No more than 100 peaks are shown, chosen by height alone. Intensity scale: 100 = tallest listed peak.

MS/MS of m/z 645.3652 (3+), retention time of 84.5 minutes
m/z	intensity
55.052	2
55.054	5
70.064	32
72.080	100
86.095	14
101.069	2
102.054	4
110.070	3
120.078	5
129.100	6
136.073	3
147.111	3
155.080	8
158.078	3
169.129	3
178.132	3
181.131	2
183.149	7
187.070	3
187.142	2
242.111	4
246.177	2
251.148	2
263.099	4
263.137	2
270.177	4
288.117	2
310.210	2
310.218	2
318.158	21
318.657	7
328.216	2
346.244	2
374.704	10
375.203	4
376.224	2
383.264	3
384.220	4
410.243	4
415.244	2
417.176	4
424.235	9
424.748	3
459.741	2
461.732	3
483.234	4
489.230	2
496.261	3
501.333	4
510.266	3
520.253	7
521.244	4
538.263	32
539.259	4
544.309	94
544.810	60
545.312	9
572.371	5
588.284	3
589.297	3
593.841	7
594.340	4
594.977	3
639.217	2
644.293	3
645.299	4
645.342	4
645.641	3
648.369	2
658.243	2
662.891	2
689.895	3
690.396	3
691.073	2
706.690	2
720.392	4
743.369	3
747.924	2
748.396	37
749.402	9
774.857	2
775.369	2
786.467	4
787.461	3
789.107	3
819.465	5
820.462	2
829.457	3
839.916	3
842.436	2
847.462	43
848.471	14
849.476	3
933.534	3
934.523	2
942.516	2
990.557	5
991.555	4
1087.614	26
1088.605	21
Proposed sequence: HADTLPIVPGFDVAGVVVK
Match confidence: 99%
Other candidates: nothing close
PTMs: none
Formula: C90H144N22O25
Monoisotopic mass: 1933.0673 Da
Matched intensity: 78%
Cleavages seen: 11 of 18
Protein: Quinone oxidoreductase-like protein (L484_020497, W9S0M4)
Location: 70-88
Observed mass: 1933.074 Da
Assignments: 147.111 -> y1, 246.177 -> y2, 501.333 -> y5, 572.371 -> y6, 786.467 -> y8, 933.534 -> y9, 990.557 -> y10, 1087.614 -> y11, 544.309 -> y11 2+, 593.841 -> y12 2+, 538.263 -> b5, 318.158 -> b6 2+, 748.396 -> b7, 374.704 -> b7 2+, 847.462 -> b8, 424.235 -> b8 2+, 129.100 -> y1-H2O, 328.216 -> y3-NH3, 689.895 -> y14-H2O 2+, 520.253 -> b5-H2O, 829.457 -> b8-H2O, 510.266 -> a5, 819.465 -> a8, 155.080 -> PG internal, 187.070 -> AD internal, 263.099 -> FD internal, 288.117 -> ADT internal, 310.210 -> PIV internal, 417.176 -> PGFD internal, 70.064 -> P immonium, 72.080 -> V immonium, 86.095 -> L/I immonium, 110.070 -> H immonium, 120.078 -> F immonium, 318.657 -> b6 2+ iso1, 375.203 -> b7 2+ iso1, 544.810 -> y11 2+ iso1, 545.312 -> y11 2+ iso2, 594.340 -> y12 2+ iso1, 690.396 -> y14-H2O 2+ iso1, 749.402 -> b7 iso1, 820.462 -> a8 iso1, 848.471 -> b8 iso1, 849.476 -> b8 iso2, 991.555 -> y10 iso1

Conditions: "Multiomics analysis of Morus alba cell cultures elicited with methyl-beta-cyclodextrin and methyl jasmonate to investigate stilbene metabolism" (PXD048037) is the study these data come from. This sample is of Morus alba origin. The sample: material: suspension culture cells; extract: total protein, phenol extraction, tryptic digest. Digestion enzyme: trypsin. Measured on 6550 iFunnel Q-TOF LC/MS (CID).